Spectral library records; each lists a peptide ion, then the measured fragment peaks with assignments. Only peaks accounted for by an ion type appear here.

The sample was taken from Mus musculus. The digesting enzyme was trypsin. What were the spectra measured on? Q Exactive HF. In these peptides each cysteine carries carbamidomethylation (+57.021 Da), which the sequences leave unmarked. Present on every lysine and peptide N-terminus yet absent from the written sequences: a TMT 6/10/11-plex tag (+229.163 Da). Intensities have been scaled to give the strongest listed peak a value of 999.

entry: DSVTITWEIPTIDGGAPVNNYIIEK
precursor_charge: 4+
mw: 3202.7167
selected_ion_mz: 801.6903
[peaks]
102.056 76 "Imm-E"
136.076 313 "Imm-Y"
159.092 798 "Imm-W"
169.134 165 "internal PV-CO"
171.113 112 "internal PT-CO"
181.097 223 "internal PT-H2O"
197.129 165 "internal PV"
199.108 170 "internal PT"
215.139 60 "internal TI"
229.094 90 "internal NN"
230.077 92 "internal DGG"
230.171 339 "cleaved tag"
260.140 79 "internal TW-CO"
288.135 135 "internal TW"
301.114 80 "internal DGGA"
311.172 161 "internal PVN"
316.130 109 "internal WE"
345.198 75 "b1"
376.276 603 "y1"
392.157 107 "internal NNY"
417.178 53 "internal TWE"
425.215 115 "internal PVNN"
427.220 164 "internal PTID"
432.230 123 "b2"
487.309 79 "y2-H2O"
503.304 74 "a3"
505.319 709 "y2"
531.299 281 "b3"
588.278 117 "internal PVNNY"
614.337 200 "b4-H2O"
618.404 999 "y3"
632.347 600 "b4"
717.437 92 "a5"
727.420 173 "b5-H2O"
731.488 473 "y4"
745.431 507 "b5"
828.468 526 "b6-H2O"
846.479 666 "b6"
894.552 131 "y5"
1004.560 66 "a7"
1008.600 60 "y6"
1014.546 80 "b7-H2O"
1032.550 192 "b7"
1122.638 89 "y7"
1133.607 54 "a8"
1161.601 450 "b8"
1274.687 92 "b9"
1318.758 124 "y9"
Confidence: almost certain, 99%

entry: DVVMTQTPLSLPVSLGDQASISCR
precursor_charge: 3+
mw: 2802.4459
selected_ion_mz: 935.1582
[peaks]
101.072 129 "Imm-Q"
104.054 106 "Imm-M"
169.134 413 "internal PV-CO"
173.129 109 "internal LS-CO"
175.119 319 "y1"
183.150 461 "internal PL-CO"
197.129 183 "internal PV"
199.108 73 "internal TP"
201.124 142 "internal LS"
211.145 336 "internal PL"
212.103 134 "internal TQ-H2O"
230.114 129 "internal TQ"
230.171 790 "cleaved tag"
244.093 92 "internal DQ"
266.151 179 "internal PVS-H2O"
280.166 726 "internal PLS-H2O"
284.161 181 "internal PVS"
298.177 185 "internal PLS"
335.150 75 "y2"
345.198 231 "b1"
416.272 90 "a2"
422.182 241 "y3"
444.267 426 "b2"
515.341 84 "a3"
535.267 78 "y4"
543.335 999 "b3"
622.300 146 "y5"
646.383 72 "a4"
674.376 779 "b4"
693.338 116 "y6"
757.414 217 "b5-H2O"
775.424 430 "b5"
804.372 114 "y7-NH3"
821.395 533 "y7"
875.490 112 "a6"
885.475 180 "b6-H2O"
903.483 536 "b6"
976.535 96 "a7"
986.519 263 "b7-H2O"
993.444 362 "y9"
1004.532 666 "b7"
1106.526 116 "y10"
1193.562 277 "y11"
1283.690 102 "b10-H2O"
1292.627 72 "y12"
1389.682 638 "y13"
Confidence: almost certain, 99%

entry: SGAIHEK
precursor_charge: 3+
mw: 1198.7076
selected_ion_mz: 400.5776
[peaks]
110.072 999 "Imm-H"
230.171 270 "cleaved tag"
239.114 26 "internal HE-CO"
249.099 20 "internal HE-H2O"
267.110 30 "internal HE"
317.202 38 "b1"
321.692 65 "y3²⁺"
346.229 27 "a2"
374.224 191 "b2"
376.276 244 "y1"
417.266 308 "a3"
445.261 628 "b3"
487.309 43 "y2-H2O"
505.319 318 "y2"
530.351 114 "a4"
558.346 200 "b4"
642.378 65 "y3"
Confidence: almost certain, 99%

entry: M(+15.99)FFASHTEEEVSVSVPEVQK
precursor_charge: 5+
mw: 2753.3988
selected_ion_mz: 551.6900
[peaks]
101.072 73 "Imm-Q"
102.056 144 "Imm-E"
110.072 415 "Imm-H"
120.081 262 "Imm-F"
159.113 343 "internal VS-CO"
187.108 161 "internal VS"
199.108 281 "internal PE-CO"
227.103 577 "internal PE"
230.171 384 "cleaved tag"
231.098 55 "internal TE"
244.158 117 "y2-NH3²⁺"
256.130 279 "internal SVS-H2O"
274.140 99 "internal SVS"
326.171 116 "internal VPE"
376.276 999 "y1"
377.205 87 "b1"
415.253 269 "y5²⁺"
483.740 113 "b6²⁺"
486.325 66 "y2-H2O"
487.308 274 "y2-NH3"
504.335 811 "y2"
524.274 89 "b2"
525.258 105 "b7-H2O²⁺"
534.265 144 "b7²⁺"
589.780 126 "b8-H2O²⁺"
598.786 193 "b8²⁺"
603.404 334 "y3"
654.302 83 "b9-H2O²⁺"
663.307 350 "b9²⁺"
678.382 98 "b4-CH4SO"
714.438 73 "y4-H2O"
718.824 107 "b10-H2O²⁺"
727.828 486 "b10²⁺"
732.445 129 "y4"
742.380 105 "b4"
765.415 197 "b5-CH4SO"
777.361 85 "b11²⁺"
777.863 98 "b11²⁺ isotope"
811.400 58 "b5-H2O"
811.873 99 "b12-H2O²⁺"
829.412 205 "b5"
829.500 353 "y5"
902.474 56 "b6-CH4SO"
Confidence: almost certain, 99%

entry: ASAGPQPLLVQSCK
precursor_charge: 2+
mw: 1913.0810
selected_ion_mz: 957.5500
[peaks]
101.072 49 "Imm-Q"
155.082 38 "internal GP"
183.150 91 "internal PL-CO"
211.145 131 "internal PL"
226.119 131 "internal PQ"
230.171 999 "cleaved tag"
273.213 220 "a1"
283.141 46 "internal GPQ"
301.208 283 "b1"
324.228 119 "internal PLL"
360.245 125 "a2"
376.276 214 "y1"
388.240 465 "b2"
423.297 54 "internal PLLV"
431.282 210 "a3"
436.258 42 "internal PQPL"
441.267 41 "b3-H2O"
459.277 356 "b3"
488.305 35 "a4"
516.299 470 "b4"
536.307 190 "y2"
613.350 51 "b5"
623.340 358 "y3"
713.416 279 "a6"
723.397 31 "b6-H2O"
733.388 63 "y4-H2O"
734.374 101 "y4-NH3"
741.411 538 "b6"
751.399 365 "y4"
838.462 39 "b7"
850.467 264 "y5"
923.551 116 "a8"
934.528 31 "b8-NH3"
949.040 36 "precursor-NH3²⁺"
951.548 229 "b8"
963.552 195 "y6"
1036.636 52 "a9"
1064.634 154 "b9"
1076.637 43 "y7"
1156.666 30 "y8-NH3"
1163.701 79 "b10"
1173.689 330 "y8"
1291.764 36 "b11"
1398.796 44 "y10"
1455.826 46 "y11"
Confidence: almost certain, 99%